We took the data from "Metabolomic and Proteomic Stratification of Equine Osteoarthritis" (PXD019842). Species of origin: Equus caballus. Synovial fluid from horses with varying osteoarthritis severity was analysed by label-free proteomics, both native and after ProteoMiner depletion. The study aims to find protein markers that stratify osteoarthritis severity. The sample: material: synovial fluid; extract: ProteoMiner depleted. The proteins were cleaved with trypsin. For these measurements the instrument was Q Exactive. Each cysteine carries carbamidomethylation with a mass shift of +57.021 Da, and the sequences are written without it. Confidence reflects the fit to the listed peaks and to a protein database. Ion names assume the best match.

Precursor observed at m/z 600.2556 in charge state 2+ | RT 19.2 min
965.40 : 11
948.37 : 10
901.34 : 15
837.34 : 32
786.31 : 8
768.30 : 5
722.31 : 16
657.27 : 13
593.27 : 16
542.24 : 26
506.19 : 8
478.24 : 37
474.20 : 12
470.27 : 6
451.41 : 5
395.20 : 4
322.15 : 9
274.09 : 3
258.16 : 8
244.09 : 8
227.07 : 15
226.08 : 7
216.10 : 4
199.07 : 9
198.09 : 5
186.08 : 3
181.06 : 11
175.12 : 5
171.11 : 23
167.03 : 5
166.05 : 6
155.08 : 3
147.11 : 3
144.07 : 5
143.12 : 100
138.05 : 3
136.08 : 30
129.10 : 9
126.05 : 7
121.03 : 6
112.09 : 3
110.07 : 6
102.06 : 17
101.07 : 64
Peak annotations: 101.07 imm. Q; 102.06 imm. E; 112.09 imm. R-NH3; 136.08 imm. Y; 143.12 a2; 166.05 y1; 171.11 b2; 216.10 internal QD-CO; 244.09 internal QD; 258.16 y2-CH4SO; 322.15 y2; 478.24 y4-CH4SO; 506.19 y8-H2O^2+; 542.24 y4; 593.27 y5-CH4SO; 657.27 y5; 722.31 y6-CH4SO; 768.30 y6-H2O; 786.31 y6; 837.34 y7-CH4SO; 901.34 y7; 965.40 y8-CH4SO
Match: GLQDEDGYRM(ox), 99%
PTMs: oxidation on M10 | Molecular formula: C48H74N14O20S | Calculated monoisotopic mass: 1198.4925 Da | Error: +3.5 ppm | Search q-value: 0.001 | From protein: C4a anaphylatoxin (LOC100059239, A0A9L0R7H5) | Location: 1605-1614 | Organism: Equus caballus | Neutral mass: 1198.497 Da | Peptide ends: one end was not made by the enzyme | Residues whose order the peaks leave open: G1-L2, G7-Y8